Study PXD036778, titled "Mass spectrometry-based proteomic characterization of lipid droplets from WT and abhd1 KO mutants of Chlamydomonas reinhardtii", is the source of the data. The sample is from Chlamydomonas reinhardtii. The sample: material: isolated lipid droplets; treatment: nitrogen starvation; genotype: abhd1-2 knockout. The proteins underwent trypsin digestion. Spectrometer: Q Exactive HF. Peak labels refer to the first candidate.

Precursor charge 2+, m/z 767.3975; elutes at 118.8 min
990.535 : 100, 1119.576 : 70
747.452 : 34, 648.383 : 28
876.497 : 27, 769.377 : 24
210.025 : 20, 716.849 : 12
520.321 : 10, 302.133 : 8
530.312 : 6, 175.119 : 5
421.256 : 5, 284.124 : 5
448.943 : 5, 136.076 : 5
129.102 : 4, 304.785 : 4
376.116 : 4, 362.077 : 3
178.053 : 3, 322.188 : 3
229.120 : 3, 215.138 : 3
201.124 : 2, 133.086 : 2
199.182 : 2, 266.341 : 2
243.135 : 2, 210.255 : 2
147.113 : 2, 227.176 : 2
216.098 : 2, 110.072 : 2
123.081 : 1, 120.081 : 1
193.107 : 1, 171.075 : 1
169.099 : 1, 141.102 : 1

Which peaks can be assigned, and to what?
y8 = 990.535, y9 = 1119.576, y6 = 747.452, y5 = 648.383, y7 = 876.497, y4 = 520.321, b3 = 302.133, y1 = 175.119, y3 = 421.256, b3-18 = 284.124, y2 = 322.188, internal DL = 229.120, internal LE-28 = 215.138, internal DL-28 = 201.124, internal LE = 243.135, F immonium = 120.081, b2-18 = 169.099

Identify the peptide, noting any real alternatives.
#1 VSDLENEVQVVFR | firm, 99%

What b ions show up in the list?
b3.